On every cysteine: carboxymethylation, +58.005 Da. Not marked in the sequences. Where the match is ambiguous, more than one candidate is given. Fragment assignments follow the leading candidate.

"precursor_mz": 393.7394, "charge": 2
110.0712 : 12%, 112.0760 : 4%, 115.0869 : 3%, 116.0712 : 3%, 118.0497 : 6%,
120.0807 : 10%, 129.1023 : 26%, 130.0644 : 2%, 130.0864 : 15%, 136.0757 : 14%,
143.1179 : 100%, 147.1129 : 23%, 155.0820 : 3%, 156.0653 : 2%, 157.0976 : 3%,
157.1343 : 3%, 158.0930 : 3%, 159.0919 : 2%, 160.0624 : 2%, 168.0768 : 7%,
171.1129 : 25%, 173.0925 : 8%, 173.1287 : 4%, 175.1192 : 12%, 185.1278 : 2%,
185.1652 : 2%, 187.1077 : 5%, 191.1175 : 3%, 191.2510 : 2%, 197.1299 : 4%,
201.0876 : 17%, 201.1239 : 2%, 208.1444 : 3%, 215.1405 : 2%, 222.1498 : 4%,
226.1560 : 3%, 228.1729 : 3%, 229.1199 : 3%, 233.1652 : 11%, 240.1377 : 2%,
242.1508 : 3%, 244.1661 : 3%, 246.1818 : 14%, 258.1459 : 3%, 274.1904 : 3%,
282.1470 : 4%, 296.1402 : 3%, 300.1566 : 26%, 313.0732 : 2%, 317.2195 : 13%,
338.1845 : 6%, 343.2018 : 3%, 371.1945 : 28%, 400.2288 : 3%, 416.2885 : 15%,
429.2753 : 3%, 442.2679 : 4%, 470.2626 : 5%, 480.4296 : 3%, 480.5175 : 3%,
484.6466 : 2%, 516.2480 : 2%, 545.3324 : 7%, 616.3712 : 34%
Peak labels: {"147.1129": "y1+ +K", "246.1818": "y2+ +V", "317.2195": "y3+ +A", "416.2885": "y4+ +V", "545.3324": "y5+ +E", "616.3712": "y6+ +A", "171.1129": "b2+ +GL", "242.1508": "b3+ +A", "371.1945": "b4+ +E", "470.2626": "b5+ +V", "129.1023": "y1-H2O+", "130.0864": "y1-NH3+", "228.1729": "y2-H2O+", "143.1179": "a2+", "343.2018": "a4+", "442.2679": "a5+", "157.1343": "internal-LA-CO", "173.0925": "internal-AE-CO", "185.1278": "internal-LA", "201.0876": "internal-AE", "201.1239": "internal-EV-CO", "229.1199": "internal-EV", "282.1470": "internal-AEV-H2O", "300.1566": "internal-AEV"}
Interpretation: GLAEVAVK
Posterior probability: 99%
Elemental formula: C35H63N9O11 | Calculated mass: 785.4647 Da | Intensity explained: 69% | Backbone bonds with an ion: 6 of 7 | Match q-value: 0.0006 | Stretches of unproven order: G1-L2

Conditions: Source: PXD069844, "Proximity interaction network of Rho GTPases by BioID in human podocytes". The sample was taken from Homo sapiens. Sample conditions: material: immortalized podocytes, streptavidin pulldown; treatment: BioID bait Rac1; genotype: nucleotide-free mutant. Digestion: trypsin. The measurements were made on Orbitrap Fusion.